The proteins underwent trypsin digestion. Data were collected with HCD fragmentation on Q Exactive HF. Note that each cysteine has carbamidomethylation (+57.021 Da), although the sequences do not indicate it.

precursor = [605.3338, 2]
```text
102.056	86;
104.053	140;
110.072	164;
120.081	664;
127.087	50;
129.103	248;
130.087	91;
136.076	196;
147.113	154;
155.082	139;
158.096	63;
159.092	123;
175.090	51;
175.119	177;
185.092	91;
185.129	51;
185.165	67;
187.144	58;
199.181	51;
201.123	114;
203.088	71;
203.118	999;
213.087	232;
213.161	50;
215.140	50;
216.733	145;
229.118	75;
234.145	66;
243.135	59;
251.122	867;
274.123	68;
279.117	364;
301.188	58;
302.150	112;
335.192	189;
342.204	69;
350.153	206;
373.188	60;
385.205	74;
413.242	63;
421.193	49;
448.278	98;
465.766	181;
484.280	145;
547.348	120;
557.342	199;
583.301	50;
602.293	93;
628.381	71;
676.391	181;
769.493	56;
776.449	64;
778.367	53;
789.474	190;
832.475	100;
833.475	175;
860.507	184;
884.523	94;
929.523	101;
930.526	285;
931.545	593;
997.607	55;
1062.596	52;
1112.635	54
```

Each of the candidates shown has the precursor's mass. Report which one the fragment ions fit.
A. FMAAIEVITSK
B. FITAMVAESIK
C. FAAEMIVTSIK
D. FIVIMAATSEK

FMAAIEVITSK, listed as A. Matched b and y ions by option: 13 for A, 2 for B, 4 for C and 2 for D.

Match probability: 0.99
Marked peaks: [(102.06, "immonium E"), (104.05, "immonium M"), (120.08, "immonium F"), (129.10, "y1-18"), (130.09, "y1-17"), (147.11, "y1"), (175.09, "internal-MA-28"), (185.13, "internal-AI"), (185.17, "internal-VI-28"), (187.14, "internal-IT-28"), (201.12, "internal-EV-28"), (203.09, "internal-MA"), (213.16, "internal-VI"), (215.14, "internal-IT"), (229.12, "internal-EV"), (234.15, "y2"), (243.14, "internal-IE"), (251.12, "a2"), (274.12, "internal-MAA"), (279.12, "b2"), (335.19, "y3"), (342.20, "internal-IEV"), (350.15, "b3"), (413.24, "internal-AIEV"), (421.19, "b4"), (448.28, "y4"), (547.35, "y5"), (676.39, "y6"), (789.47, "y7"), (860.51, "y8"), (931.55, "y9"), (1062.60, "y10")]